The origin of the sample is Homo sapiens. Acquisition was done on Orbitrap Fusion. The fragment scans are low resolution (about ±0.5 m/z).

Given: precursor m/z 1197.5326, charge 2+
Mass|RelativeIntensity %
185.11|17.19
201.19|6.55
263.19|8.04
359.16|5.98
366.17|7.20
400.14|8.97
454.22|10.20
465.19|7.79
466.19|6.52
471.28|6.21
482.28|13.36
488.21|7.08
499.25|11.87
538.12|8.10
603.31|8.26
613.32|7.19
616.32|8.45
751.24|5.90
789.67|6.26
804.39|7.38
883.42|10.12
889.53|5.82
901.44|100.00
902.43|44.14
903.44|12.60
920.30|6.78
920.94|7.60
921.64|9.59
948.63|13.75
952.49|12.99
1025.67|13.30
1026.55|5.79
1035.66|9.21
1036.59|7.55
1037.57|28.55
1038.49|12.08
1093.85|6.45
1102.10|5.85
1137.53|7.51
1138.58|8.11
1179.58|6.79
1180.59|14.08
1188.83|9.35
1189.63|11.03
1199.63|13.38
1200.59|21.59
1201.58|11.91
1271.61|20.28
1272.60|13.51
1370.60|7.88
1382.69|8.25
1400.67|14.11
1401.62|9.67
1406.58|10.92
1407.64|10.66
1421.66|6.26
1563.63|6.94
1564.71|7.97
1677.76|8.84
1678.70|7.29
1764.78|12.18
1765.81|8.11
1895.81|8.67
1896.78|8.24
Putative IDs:
1. GNNNVMSNYEAYK(+8.01)PSTGAMGDR(+10.01) 0.99
Monoisotopic mass: 2393.0495 Da | Share of listed intensity explained: 60% | Precursor neutral mass: 2393.051 Da | Order taken from the database: G1-N4, S7-N8, S15-T16, G17-A18, M19-D21
Matched peaks: 185.11 (y(1)), 400.14 (b(4)), 482.28 (b(5)-NH3), 488.21 (y(4)), 499.25 (b(5)), 613.32 (b(6)-NH3), 616.32 (y(6)), 804.39 (y(8)), 901.44 (y(9)), 902.43 (y(9) iso1), 948.63 (y(17)²⁺), 1037.57 (y(10)), 1038.49 (y(10) iso1), 1188.83 (p-H2O²⁺), 1200.59 (y(11)), 1201.58 (y(11) iso1), 1271.61 (y(12)), 1272.60 (y(12) iso1), 1382.69 (y(13)-H2O), 1400.67 (y(13)), 1401.62 (y(13) iso1), 1563.63 (y(14)), 1564.71 (y(14) iso1), 1677.76 (y(15) or b(15)), 1764.78 (y(16)), 1765.81 (y(16) iso1), 1895.81 (y(17)), 1896.78 (y(17) iso1)